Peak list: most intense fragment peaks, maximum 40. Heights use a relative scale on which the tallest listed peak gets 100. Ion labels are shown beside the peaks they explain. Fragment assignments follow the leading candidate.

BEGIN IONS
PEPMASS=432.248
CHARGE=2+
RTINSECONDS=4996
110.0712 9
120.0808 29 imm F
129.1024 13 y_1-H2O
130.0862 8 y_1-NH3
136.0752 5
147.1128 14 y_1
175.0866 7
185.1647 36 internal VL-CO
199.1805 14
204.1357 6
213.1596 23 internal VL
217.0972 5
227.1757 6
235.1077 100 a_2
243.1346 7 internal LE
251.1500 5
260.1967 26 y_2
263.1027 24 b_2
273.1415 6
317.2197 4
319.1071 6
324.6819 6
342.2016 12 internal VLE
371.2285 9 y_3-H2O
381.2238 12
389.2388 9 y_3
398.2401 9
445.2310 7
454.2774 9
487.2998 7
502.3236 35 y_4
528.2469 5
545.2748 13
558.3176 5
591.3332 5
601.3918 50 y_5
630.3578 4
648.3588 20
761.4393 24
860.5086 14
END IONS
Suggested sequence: DFVLELK [99%]
Elemental formula: C41H66N8O12
Monoisotopic mass: 862.4800 Da
Bonds covered: 5 of 6
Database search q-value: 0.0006
Neutral mass: 862.481 Da
Order taken from the database: D1-F2

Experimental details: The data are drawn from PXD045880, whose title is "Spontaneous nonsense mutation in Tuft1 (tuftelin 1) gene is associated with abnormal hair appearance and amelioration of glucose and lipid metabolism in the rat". Organism(s): Rattus norvegicus. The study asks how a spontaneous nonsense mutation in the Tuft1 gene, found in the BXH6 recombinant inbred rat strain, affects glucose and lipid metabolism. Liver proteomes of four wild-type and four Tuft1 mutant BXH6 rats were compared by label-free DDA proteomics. Experimental condition: strain: BXH6 recombinant inbred; material: liver; genotype: Tuft1 nonsense mutant. Protein cleavage by trypsin. Instrument: Orbitrap Exploris 480; fragmentation: HCD.